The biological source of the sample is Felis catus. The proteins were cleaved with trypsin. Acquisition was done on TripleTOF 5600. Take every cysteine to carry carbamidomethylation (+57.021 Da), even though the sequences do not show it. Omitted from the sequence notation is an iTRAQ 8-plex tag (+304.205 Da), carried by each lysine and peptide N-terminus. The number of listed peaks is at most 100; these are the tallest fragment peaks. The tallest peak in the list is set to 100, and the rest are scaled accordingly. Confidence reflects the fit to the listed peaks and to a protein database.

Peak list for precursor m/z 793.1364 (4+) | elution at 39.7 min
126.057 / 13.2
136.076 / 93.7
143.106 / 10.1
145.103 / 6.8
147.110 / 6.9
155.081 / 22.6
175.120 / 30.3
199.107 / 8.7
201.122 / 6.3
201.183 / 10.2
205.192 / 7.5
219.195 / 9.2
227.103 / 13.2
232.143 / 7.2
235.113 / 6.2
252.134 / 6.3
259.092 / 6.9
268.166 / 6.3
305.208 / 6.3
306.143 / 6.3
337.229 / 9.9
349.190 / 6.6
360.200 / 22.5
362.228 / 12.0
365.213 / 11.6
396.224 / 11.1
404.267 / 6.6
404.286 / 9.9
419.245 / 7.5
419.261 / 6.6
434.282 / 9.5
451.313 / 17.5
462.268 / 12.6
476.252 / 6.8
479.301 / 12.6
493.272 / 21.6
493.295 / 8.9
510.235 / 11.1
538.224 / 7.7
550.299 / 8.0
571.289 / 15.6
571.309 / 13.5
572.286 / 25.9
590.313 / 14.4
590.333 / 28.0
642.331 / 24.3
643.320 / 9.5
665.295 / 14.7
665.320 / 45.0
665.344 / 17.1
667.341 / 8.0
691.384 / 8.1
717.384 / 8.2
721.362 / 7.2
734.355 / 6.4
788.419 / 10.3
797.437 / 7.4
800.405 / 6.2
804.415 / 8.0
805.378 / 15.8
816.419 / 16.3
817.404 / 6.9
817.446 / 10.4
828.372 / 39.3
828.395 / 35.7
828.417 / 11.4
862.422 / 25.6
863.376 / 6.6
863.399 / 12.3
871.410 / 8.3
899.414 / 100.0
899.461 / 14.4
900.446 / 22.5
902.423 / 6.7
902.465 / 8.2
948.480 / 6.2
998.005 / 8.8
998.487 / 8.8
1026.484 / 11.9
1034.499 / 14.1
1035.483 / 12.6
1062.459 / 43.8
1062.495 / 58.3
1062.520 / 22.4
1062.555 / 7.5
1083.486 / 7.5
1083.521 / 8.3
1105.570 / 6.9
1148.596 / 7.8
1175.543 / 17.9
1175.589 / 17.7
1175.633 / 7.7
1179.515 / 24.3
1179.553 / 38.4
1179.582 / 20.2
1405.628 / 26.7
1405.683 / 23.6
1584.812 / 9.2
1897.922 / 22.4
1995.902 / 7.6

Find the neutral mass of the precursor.
3168.516 Da, found by subtracting 1.00728 from the m/z and multiplying the difference by 4.

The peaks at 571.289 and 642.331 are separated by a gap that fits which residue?
With a residue mass of 71.037, alanine (A) matches the gap of 71.042.

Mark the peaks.
175.120 y1 +R; 232.143 y2 +G; 360.200 y3 +Q; 571.289 y5 +PN; 642.331 y6 +A; 862.422 y8 +GY; 1179.553 y11 +PGY; 1405.628 y13 +PE; 1897.922 y18; 998.005 y19^2 +P; 362.228 b1 +G; 419.261 b2 +G; 550.299 b3 +M; 665.320 b4 +D; 828.395 b5 +Y; 899.414 b6 +A; 1062.495 b7 +Y; 1175.589 b8 +I; 1034.499 a7; 252.134 internal-PPG; 268.166 internal-PGL; 349.190 internal-PPPG; 396.224 internal-PGLQ; 590.333 internal-PPPGLQ; 136.076 imm(Y)

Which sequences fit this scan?
GGMDYAYIPPPGLQPEPGYGYAPNQGR [near certain, 99%]